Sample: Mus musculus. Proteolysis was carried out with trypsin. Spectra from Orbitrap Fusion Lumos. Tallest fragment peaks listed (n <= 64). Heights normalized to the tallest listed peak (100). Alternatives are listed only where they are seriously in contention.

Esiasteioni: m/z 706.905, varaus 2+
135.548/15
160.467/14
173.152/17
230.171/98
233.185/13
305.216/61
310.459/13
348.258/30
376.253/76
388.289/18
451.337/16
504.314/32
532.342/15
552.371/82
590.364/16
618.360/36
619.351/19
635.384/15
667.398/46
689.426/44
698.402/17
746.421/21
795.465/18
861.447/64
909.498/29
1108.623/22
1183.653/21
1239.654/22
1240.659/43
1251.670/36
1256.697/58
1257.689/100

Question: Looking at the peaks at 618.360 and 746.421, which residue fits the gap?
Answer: gap=128.061; residue=glutamine (Q); residue mass=128.059

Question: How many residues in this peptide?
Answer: Residues: 7.

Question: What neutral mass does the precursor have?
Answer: Taking the proton mass 1.00728 off the m/z and then multiplying by 2 gives 1411.795 Da.

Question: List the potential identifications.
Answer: (+304.21)-AQNQDK(+304.21)T
Assignment confidence: firm

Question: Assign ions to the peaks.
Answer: 552.371 y2, 667.398 y3, 795.465 y4, 909.498 y5, 376.253 b1, 504.314 b2, 618.360 b3, 746.421 b4, 861.447 b5, 348.258 a1, 590.364 a3, 698.402 prec-17^2, 305.216 tag ion

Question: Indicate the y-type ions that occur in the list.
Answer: y2, y3, y4 and y5.

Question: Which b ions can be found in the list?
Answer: b1, b2, b3, b4 and b5.

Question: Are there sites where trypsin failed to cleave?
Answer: The enzyme failed to cut after K6, giving a count of 1.

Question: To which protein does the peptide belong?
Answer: ATP synthase mitochondrial F1 complex assembly factor 1 (Atpaf1, Q811I0), residues 318 to 324.